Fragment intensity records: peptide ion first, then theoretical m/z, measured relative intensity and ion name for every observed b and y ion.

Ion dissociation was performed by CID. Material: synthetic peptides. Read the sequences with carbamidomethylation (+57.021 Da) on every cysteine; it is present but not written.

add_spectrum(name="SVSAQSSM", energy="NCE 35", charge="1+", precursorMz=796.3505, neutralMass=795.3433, data=[
    (237.090,3,"y2"),
    (274.140,6,"b3"),
    (324.122,4,"y3"),
    (345.177,10,"b4"),
    (452.181,48,"y4"),
    (473.235,79,"b5"),
    (523.218,30,"y5"),
    (560.267,75,"b6"),
    (610.250,100,"y6"),
    (647.299,64,"b7"),
    (709.319,6,"y7")
])

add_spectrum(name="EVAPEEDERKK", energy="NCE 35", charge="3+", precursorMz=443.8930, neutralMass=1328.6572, data=[
    (216.158,1,"y3^2"),
    (280.679,3,"y4^2"),
    (338.193,4,"y5^2"),
    (402.714,4,"y6^2"),
    (467.235,6,"y7^2"),
    (515.762,100,"y8^2"),
    (551.280,25,"y9^2")
])

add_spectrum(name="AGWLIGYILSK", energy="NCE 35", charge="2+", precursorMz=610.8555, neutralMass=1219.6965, data=[
    (234.145,10,"y2"),
    (315.145,17,"b3"),
    (347.229,9,"y3"),
    (428.229,35,"b4"),
    (460.313,10,"y4"),
    (541.313,58,"b5"),
    (546.826,18,"y9^2"),
    (575.337,2,"y10^2"),
    (598.335,11,"b6"),
    (623.376,15,"y5"),
    (680.398,100,"y6"),
    (761.398,9,"b7"),
    (793.482,54,"y7"),
    (874.482,12,"b8"),
    (906.566,18,"y8"),
    (987.566,19,"b9"),
    (1074.598,5,"b10")
])

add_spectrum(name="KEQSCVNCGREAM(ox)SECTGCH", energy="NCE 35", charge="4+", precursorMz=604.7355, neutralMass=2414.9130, data=[
    (237.592,3,"y4^2"),
    (317.607,12,"y5^2"),
    (366.671,6,"b6^2"),
    (373.129,17,"y3"),
    (382.129,2,"y6^2"),
    (386.203,3,"b3"),
    (423.692,11,"b7^2"),
    (425.645,6,"y7^2"),
    (473.235,2,"b4"),
    (474.177,38,"y4"),
    (499.162,2,"y8^2"),
    (503.708,14,"b8^2"),
    (551.897,19,"b14^3"),
    (562.203,16,"y14^3"),
    (595.225,8,"y15^3"),
    (610.269,3,"b10^2"),
    (633.266,16,"b5"),
    (634.207,100,"y5"),
    (648.569,19,"y16^3"),
    (674.790,6,"b11^2"),
    (677.253,6,"y11^2"),
    (681.938,11,"b17^3"),
    (705.763,25,"y12^2"),
    (710.309,23,"b12^2"),
    (720.266,3,"y18^3"),
    (732.334,14,"b6"),
    (763.250,6,"y6"),
    (783.827,86,"b13^2"),
    (785.779,30,"y13^2"),
    (827.343,33,"b14^2"),
    (842.800,31,"y14^2"),
    (846.377,5,"b7"),
    (850.282,9,"y7"),
    (892.334,39,"y15^2"),
    (972.350,5,"y16^2")
])

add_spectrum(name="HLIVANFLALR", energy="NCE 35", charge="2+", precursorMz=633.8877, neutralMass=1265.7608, data=[
    (251.150,44,"b2"),
    (288.203,2,"y2"),
    (359.240,3,"y3"),
    (364.234,17,"b3"),
    (463.303,11,"b4"),
    (472.324,3,"y4"),
    (534.340,7,"b5"),
    (546.832,1,"b10^2"),
    (619.393,7,"y5"),
    (648.383,2,"b6"),
    (733.436,11,"y6"),
    (795.451,3,"b7"),
    (804.473,24,"y7"),
    (903.541,60,"y8"),
    (908.535,3,"b8"),
    (979.572,5,"b9"),
    (1016.625,100,"y9"),
    (1092.656,3,"b10"),
    (1129.709,12,"y10")
])

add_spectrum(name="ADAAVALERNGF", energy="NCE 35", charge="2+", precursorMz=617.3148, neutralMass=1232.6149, data=[
    (187.071,3,"b2"),
    (223.108,5,"y2"),
    (258.108,22,"b3"),
    (329.146,39,"b4"),
    (337.151,10,"y3"),
    (428.214,95,"b5"),
    (449.243,5,"b9^2"),
    (453.246,3,"y8^2"),
    (488.764,3,"y9^2"),
    (493.252,34,"y4"),
    (499.251,64,"b6"),
    (506.265,8,"b10^2"),
    (524.283,14,"y10^2"),
    (534.775,58,"b11^2"),
    (622.294,24,"y5"),
    (735.378,51,"y6"),
    (741.378,44,"b8"),
    (806.416,100,"y7"),
    (897.479,90,"b9"),
    (905.484,22,"y8"),
    (976.521,3,"y9"),
    (1011.522,12,"b10"),
    (1068.543,7,"b11")
])

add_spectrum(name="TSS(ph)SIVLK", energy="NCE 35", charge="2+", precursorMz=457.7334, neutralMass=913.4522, data=[
    (147.113,12,"y1"),
    (189.087,20,"b2"),
    (236.678,1,"y4^2"),
    (260.197,22,"y2"),
    (356.085,4,"b3"),
    (359.265,20,"y3"),
    (363.694,100,"y6^2"),
    (407.210,9,"y7^2"),
    (443.117,11,"b4"),
    (472.349,10,"y4"),
    (556.201,5,"b5"),
    (559.381,14,"y5"),
    (655.270,3,"b6"),
    (726.380,56,"y6"),
    (768.354,6,"b7"),
    (813.412,9,"y7")
])

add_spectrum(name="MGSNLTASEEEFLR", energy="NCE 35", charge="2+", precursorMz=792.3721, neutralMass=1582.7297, data=[
    (288.203,3,"y2"),
    (390.144,3,"b4"),
    (435.271,10,"y3"),
    (455.219,2,"y7^2"),
    (503.228,17,"b5"),
    (564.314,11,"y4"),
    (597.804,2,"y10^2"),
    (604.276,9,"b6"),
    (654.825,2,"y11^2"),
    (675.313,11,"b7"),
    (693.357,15,"y5"),
    (698.341,3,"y12^2"),
    (726.852,4,"y13^2"),
    (762.345,3,"b8"),
    (822.399,18,"y6"),
    (891.388,5,"b9"),
    (909.431,67,"y7"),
    (980.468,67,"y8"),
    (1020.430,3,"b10"),
    (1081.516,100,"y9"),
    (1149.473,4,"b11"),
    (1194.600,13,"y10"),
    (1296.541,2,"b12"),
    (1308.643,3,"y11"),
    (1409.625,3,"b13"),
    (1452.697,1,"y13")
])